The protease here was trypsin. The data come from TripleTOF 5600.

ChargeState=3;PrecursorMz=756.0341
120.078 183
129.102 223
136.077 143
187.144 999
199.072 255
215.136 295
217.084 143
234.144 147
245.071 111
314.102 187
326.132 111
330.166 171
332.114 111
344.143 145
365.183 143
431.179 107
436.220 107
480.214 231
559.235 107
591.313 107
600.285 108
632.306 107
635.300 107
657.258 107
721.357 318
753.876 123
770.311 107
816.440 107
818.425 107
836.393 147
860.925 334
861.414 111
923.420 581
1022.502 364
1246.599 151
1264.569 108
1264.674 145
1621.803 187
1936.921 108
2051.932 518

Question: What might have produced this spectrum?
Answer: TLDSEVDEINKVSDLQDMSK
Confidence: near certain, 99%
Other candidates: none

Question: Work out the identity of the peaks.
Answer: {"y2": 234.14, "y3": 365.18, "y4": 480.21, "y6": 721.36, "y7": 836.39, "y8": 923.42, "y9": 1022.50, "y13^2": 753.88, "y14": 1621.80, "y15^2": 860.93, "y17": 1936.92, "y18": 2051.93, "b2": 215.14, "b3": 330.17, "y1-H2O": 129.10, "y11-H2O": 1246.60, "a2": 187.14, "internal-SE-H2O": 199.07, "internal-SE": 217.08, "internal-EVD-H2O": 326.13, "internal-EVD": 344.14, "internal-DSEV": 431.18}

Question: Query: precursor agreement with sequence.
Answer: Calculated m/z 756.0300 implies an error of +5.4 ppm.

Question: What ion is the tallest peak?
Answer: m/z 187.144 is identified as a2, representing the first 2 residues (TL), charge 1+, minus CO.